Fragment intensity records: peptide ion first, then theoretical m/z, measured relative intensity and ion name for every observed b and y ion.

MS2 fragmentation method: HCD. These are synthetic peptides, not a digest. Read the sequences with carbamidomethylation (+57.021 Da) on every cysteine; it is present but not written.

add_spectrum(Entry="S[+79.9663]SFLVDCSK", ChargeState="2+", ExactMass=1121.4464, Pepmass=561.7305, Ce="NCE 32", masses=np.array([147.113, 234.145, 255.038, 394.175, 402.106, 434.715, 509.202, 608.271, 721.355, 868.423, 955.455]), heights=np.array([0.06, 0.07, 0.02, 0.21, 0.22, 0.02, 0.42, 0.62, 1.00, 0.09, 0.03]), ion=["y1", "y2", "b2", "y3", "b3", "y7++", "y4", "y5", "y6", "y7", "y8"])

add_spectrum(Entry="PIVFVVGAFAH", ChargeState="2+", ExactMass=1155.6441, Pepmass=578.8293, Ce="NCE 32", masses=np.array([156.077, 211.144, 227.114, 310.213, 374.182, 445.219, 457.281, 502.241, 556.349, 601.309, 655.418, 700.378, 712.439, 783.476, 847.446, 946.515, 1059.599]), heights=np.array([0.42, 1.00, 0.23, 0.43, 0.18, 0.07, 0.20, 0.32, 0.08, 0.34, 0.02, 0.22, 0.02, 0.02, 0.32, 0.35, 0.05]), ion=["y1", "b2", "y2", "b3", "y3", "y4", "b4", "y5", "b5", "y6", "b6", "y7", "b7", "b8", "y8", "y9", "y10"])

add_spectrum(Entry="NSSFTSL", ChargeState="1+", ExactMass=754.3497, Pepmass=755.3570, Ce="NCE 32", masses=np.array([132.102, 202.082, 219.134, 289.114, 320.182, 436.183, 467.250, 537.230]), heights=np.array([0.03, 1.00, 0.26, 0.25, 0.17, 0.08, 0.06, 0.11]), ion=["y1", "b2", "y2", "b3", "y3", "b4", "y4", "b5"])

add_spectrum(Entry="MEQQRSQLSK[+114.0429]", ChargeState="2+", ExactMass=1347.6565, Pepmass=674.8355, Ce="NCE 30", masses=np.array([261.090, 261.156, 348.188, 389.149, 461.272, 501.245, 517.208, 544.794, 589.330, 609.315, 673.309, 676.362, 760.341, 832.464, 888.399, 960.522, 1001.483, 1088.515, 1217.623]), heights=np.array([0.12, 0.70, 1.00, 0.06, 0.24, 0.03, 0.03, 0.12, 0.03, 0.12, 0.16, 0.05, 0.08, 0.16, 0.35, 0.18, 0.88, 0.69, 0.06]), ion=["b2", "y1", "y2", "b3", "y3", "b8++", "b4", "y8++", "y4", "y9++", "b5", "y5", "b6", "y6", "b7", "y7", "b8", "b9", "y9"])

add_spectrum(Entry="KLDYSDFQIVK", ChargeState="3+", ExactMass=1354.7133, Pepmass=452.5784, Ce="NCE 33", masses=np.array([147.113, 242.186, 244.166, 246.181, 317.700, 357.213, 359.265, 487.324, 520.277, 607.309, 634.392, 722.336, 749.419, 836.451, 869.404, 997.463, 1110.547]), heights=np.array([1.00, 0.08, 0.05, 0.50, 0.08, 0.31, 0.43, 0.33, 0.33, 0.09, 0.26, 0.58, 0.17, 0.03, 0.08, 0.06, 0.01]), ion=["y1", "b2", "y4++", "y2", "y5++", "b3", "y3", "y4", "b4", "b5", "y5", "b6", "y6", "y7", "b7", "b8", "b9"])

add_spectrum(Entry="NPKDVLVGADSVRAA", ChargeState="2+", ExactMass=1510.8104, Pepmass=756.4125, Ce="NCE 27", masses=np.array([212.103, 317.193, 340.198, 416.262, 455.225, 503.294, 554.293, 618.321, 650.865, 667.377, 676.370, 689.358, 699.391, 711.889, 746.379, 766.446, 823.467, 845.448, 894.504, 958.532, 1009.531, 1057.600, 1172.627, 1195.632, 1300.722]), heights=np.array([0.06, 0.05, 0.11, 0.02, 0.22, 0.16, 0.23, 0.09, 1.00, 0.22, 0.08, 0.12, 0.50, 0.08, 0.89, 0.32, 0.06, 0.48, 0.04, 0.49, 0.04, 0.23, 0.44, 0.01, 0.07]), ion=["b2", "y3", "b3", "y4", "b4", "y5", "b5", "y6", "y13++", "b6", "b13++", "y7", "y14++", "b14++", "y8", "b7", "b8", "y9", "b9", "y10", "b10", "y11", "y12", "b12", "y13"])

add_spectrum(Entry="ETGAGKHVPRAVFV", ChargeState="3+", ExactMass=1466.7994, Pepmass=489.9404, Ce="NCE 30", masses=np.array([118.086, 231.098, 265.155, 344.711, 390.704, 462.774, 526.822, 552.799, 555.333, 590.851, 591.361, 602.333, 619.362, 669.886, 675.867, 681.331, 688.414, 787.482, 924.541]), heights=np.array([0.37, 0.05, 0.22, 0.06, 0.01, 0.07, 0.03, 0.03, 0.09, 0.06, 0.04, 0.12, 0.60, 0.20, 0.13, 0.02, 1.00, 0.12, 0.10]), ion=["y1", "b2", "y2", "y6++", "b8++", "y8++", "y9++", "b11++", "y10++", "y11++", "y5", "b12++", "y12++", "y13++", "b13++", "b7", "y6", "y7", "y8"])

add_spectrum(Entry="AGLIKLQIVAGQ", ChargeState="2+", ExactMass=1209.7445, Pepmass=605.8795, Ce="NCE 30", masses=np.array([129.066, 147.076, 204.098, 242.150, 275.135, 355.234, 362.739, 374.203, 419.281, 468.816, 483.329, 487.287, 596.413, 615.346, 724.472, 728.430, 837.556, 856.525, 936.624, 969.609, 1007.661, 1064.683]), heights=np.array([0.08, 0.92, 1.00, 0.24, 0.54, 0.17, 0.04, 0.15, 0.07, 0.05, 0.13, 0.04, 0.20, 0.02, 0.31, 0.02, 0.50, 0.12, 0.38, 0.06, 0.26, 0.12]), ion=["b2", "y1", "y2", "b3", "y3", "b4", "b7++", "y4", "b8++", "b9++", "b5", "y5", "b6", "y6", "b7", "y7", "b8", "y8", "b9", "y9", "b10", "b11"])

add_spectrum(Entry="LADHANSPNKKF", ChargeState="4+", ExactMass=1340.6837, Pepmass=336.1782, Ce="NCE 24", masses=np.array([166.086, 185.128, 294.181, 317.190, 348.186, 360.706, 386.528, 410.207, 417.727, 422.276, 453.246, 521.775, 536.319, 579.289, 633.372, 720.404, 834.447]), heights=np.array([0.09, 0.02, 0.04, 0.08, 0.25, 0.03, 0.18, 1.00, 0.02, 0.03, 0.11, 0.13, 0.03, 0.04, 0.06, 0.02, 0.01]), ion=["y1", "b2", "y2", "y5++", "y9+++", "y6++", "y10+++", "y11+++", "y7++", "y3", "y8++", "y9++", "y4", "y10++", "y5", "y6", "y7"])

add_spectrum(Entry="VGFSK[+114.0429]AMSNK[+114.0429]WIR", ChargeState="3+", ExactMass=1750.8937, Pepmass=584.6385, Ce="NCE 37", masses=np.array([157.097, 175.119, 288.203, 474.282, 633.336, 681.359, 716.420, 724.875, 826.920, 830.463, 917.495, 1048.536, 1119.573, 1448.743]), heights=np.array([0.20, 0.68, 0.25, 0.52, 0.06, 0.09, 0.19, 0.10, 0.06, 0.30, 0.82, 0.60, 1.00, 0.06]), ion=["b2", "y1", "y2", "y3", "b5", "y9++", "y4", "y10++", "y12++", "y5", "y6", "y7", "y8", "y10"])

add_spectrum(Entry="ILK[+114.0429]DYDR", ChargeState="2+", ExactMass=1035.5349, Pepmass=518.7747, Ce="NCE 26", masses=np.array([175.119, 227.175, 290.146, 405.691, 462.233, 469.313, 568.236, 584.340, 810.374, 862.430, 923.458]), heights=np.array([0.09, 0.21, 0.03, 0.29, 0.56, 0.15, 0.39, 0.02, 1.00, 0.02, 0.28]), ion=["y1", "b2", "y2", "y5++", "y6++", "b3", "y4", "b4", "y5", "b6", "y6"])

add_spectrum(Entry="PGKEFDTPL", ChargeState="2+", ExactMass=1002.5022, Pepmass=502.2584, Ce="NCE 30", masses=np.array([155.081, 229.155, 283.176, 330.202, 388.185, 412.219, 436.711, 559.287, 592.298, 674.314, 775.362, 872.415, 906.457]), heights=np.array([0.03, 1.00, 0.08, 0.07, 0.05, 0.06, 0.09, 0.09, 0.01, 0.13, 0.41, 0.01, 0.06]), ion=["b2", "y2", "b3", "y3", "b7++", "b4", "b8++", "b5", "y5", "b6", "b7", "b8", "y8"])

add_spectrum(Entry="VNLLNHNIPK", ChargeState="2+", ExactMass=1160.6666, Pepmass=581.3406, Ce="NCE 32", masses=np.array([147.113, 214.119, 244.166, 327.203, 357.250, 361.701, 403.219, 418.243, 440.287, 471.293, 474.785, 531.806, 554.330, 608.352, 691.389, 722.394, 805.432, 835.478, 918.516, 948.562, 1062.605]), heights=np.array([0.11, 0.84, 1.00, 0.32, 0.04, 0.03, 0.02, 0.07, 0.03, 0.08, 0.22, 0.31, 0.01, 0.14, 0.07, 0.36, 0.30, 0.39, 0.37, 0.24, 0.07]), ion=["y1", "b2", "y2", "b3", "y3", "y6++", "b7++", "y7++", "b4", "y4", "y8++", "y9++", "b5", "y5", "b6", "y6", "b7", "y7", "b8", "y8", "y9"])